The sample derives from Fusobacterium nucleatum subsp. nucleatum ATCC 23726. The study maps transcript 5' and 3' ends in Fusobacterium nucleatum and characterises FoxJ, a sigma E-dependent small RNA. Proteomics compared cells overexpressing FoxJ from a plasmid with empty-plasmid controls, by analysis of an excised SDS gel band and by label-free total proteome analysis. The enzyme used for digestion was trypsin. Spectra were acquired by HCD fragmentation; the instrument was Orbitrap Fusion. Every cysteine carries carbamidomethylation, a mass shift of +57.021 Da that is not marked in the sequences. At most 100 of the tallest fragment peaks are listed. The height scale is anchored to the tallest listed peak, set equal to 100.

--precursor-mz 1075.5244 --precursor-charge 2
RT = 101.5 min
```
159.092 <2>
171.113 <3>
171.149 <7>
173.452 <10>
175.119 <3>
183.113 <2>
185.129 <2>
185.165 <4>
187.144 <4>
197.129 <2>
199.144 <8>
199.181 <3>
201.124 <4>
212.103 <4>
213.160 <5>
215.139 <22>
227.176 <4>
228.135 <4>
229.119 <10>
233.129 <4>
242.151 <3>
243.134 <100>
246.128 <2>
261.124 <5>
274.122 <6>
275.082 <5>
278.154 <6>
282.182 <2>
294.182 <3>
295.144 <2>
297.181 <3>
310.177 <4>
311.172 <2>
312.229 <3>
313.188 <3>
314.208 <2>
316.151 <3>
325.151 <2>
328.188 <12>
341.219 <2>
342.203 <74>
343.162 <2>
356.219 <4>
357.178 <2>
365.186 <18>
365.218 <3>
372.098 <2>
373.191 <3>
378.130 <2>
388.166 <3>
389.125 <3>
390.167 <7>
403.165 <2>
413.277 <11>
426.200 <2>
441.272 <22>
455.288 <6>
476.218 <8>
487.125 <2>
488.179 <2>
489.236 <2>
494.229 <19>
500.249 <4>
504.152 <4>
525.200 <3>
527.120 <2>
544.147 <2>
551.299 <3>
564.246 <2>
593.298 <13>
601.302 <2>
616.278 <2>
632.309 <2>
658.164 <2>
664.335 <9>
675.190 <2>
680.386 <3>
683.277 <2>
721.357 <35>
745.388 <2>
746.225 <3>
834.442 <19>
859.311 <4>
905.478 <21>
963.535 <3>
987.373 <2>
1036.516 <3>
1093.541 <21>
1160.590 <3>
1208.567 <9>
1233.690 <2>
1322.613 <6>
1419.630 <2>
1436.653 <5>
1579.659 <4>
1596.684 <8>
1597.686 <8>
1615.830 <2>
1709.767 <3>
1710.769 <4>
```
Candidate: IEVVICNNDGMALGAVESMK
Match probability: 99%
Not ruled out: -
PTMs: only the fixed ones
Theoretical neutral mass: 2149.0217 Da
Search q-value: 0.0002
Source protein: D-galactose/methyl-galactoside binding periplasmic protein MglB (mglB, D5RD12)
Taxon: Fusobacterium nucleatum
Stretches of unproven order: I1-E2, M19-K20
Assignments:
243.134	b2+
342.203	b3+
721.357	y7+
441.272	b4+
215.139	a2+
1093.541	y11+
905.478	y9+
494.229	y4+
834.442	y8+
365.186	y3+
593.298	y5+
328.188	internal-EVV
413.277	a4+
229.119	internal-EV
664.335	y6+
1208.567	y12+
1597.686	y15+ isotope
1596.684	y15+
199.144	internal-VV
476.218	y4-H2O+
171.149	internal-VV-CO
278.154	y2+
274.122	internal-IC
1322.613	y13+
1436.653	y14+
213.160	internal-VI
275.082	internal-CN
261.124	y2-NH3+
228.135	internal-GAV
1710.769	y16+ isotope
201.124	internal-EV-CO
185.165	internal-VI-CO
1579.659	y15-NH3+
310.177	internal-EVV-H2O
504.152	internal-CNND
1036.516	y10+
313.188	internal-ALGA
1709.767	y16+
316.151	internal-VES
242.151	internal-ALG
312.229	internal-VVI
388.166	internal-ICN
389.125	internal-CNN
373.191	internal-VIC
171.113	internal-LG
357.178	internal-GAVE
341.219	internal-LGAV
1419.630	y14-NH3+
246.128	internal-IC-CO
185.129	internal-AL
314.208	a3+